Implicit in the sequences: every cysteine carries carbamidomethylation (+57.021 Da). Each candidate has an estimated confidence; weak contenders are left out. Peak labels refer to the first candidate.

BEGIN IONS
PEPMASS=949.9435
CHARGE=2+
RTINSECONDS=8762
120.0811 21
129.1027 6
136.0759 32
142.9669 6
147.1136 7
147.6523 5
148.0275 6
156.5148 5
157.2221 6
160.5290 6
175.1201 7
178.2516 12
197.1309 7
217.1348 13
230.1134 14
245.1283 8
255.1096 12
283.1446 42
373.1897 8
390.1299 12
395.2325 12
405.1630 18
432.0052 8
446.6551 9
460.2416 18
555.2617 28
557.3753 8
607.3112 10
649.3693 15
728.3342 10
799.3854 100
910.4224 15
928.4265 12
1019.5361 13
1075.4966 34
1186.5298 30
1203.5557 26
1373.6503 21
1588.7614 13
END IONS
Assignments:
- y1 +K, 147.1136
- y3 +FT, 395.2325
- y4 +C, 555.2617
- y6 +PF, 799.3854
- y7 +E, 928.4265
- y8 +F, 1075.4966
- y9 +Q, 1203.5557
- y11 +GI, 1373.6503
- y14 +GGT, 1588.7614
- y1-H2O, 129.1027
- y7-H2O, 910.4224
- y9-NH3, 1186.5298
- a2, 283.1446
- internal-PF-CO, 217.1348
- internal-PF, 245.1283
- internal-PFC, 405.1630
- imm(F), 120.0811
- imm(Y), 136.0759
Possible sequences:
- FYGGTGIQFEPFCFTK	0.99
Mods: only the fixed ones; Molecular formula: C91H123N19O24S; Precursor mass error: +0.8 ppm; Share of listed intensity explained: 69%; Bonds covered: 9 of 15; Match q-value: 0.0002; Protein: V-type proton ATPase 116 kDa subunit a 3 (vha-6, G5EGP4); Residues: 840-855; Precursor neutral mass: 1897.872 Da

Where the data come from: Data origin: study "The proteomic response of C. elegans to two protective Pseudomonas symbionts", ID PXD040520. The sample under study is from Caenorhabditis elegans. The protease used was trypsin. Acquired on Orbitrap Fusion Lumos with HCD.